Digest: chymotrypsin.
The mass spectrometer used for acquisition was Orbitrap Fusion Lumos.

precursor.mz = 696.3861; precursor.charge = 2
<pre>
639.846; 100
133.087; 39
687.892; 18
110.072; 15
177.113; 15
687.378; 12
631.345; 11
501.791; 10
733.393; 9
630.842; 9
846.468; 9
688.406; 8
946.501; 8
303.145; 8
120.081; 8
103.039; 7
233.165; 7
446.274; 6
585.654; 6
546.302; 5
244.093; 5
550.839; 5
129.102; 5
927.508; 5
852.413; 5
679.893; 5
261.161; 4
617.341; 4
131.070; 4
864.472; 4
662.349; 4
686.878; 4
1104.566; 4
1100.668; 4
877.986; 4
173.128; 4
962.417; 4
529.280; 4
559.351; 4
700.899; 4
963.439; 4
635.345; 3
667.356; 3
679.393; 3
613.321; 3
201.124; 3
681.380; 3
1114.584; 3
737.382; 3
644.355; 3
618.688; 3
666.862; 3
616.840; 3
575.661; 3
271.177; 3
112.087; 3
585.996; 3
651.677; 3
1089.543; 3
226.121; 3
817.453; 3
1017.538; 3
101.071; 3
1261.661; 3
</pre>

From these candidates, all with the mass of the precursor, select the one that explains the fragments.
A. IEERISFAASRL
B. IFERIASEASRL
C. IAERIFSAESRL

The answer is B, IFERIASEASRL. Matched b and y ions per candidate: 6 for A, 13 for B and 6 for C.

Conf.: 99%
Annotation: 112.087 = imm. R-17 | 120.081 = imm. F | 233.165 = a2 | 261.161 = b2 | 271.177 = y2-17 | 446.274 = y4 | 501.791 = y9^2 | 529.280 = b4-17 | 546.302 = b4 | 630.842 = b11^2 | 631.345 = b11^2 isotope | 639.846 = y11^2 | 662.349 = y6 | 687.378 = precursor-18^2 | 733.393 = y7 | 817.453 = b7 | 846.468 = y8 | 946.501 = b8 | 1017.538 = b9 | 1104.566 = b10 | 1114.584 = y10-17 | 1261.661 = y11-17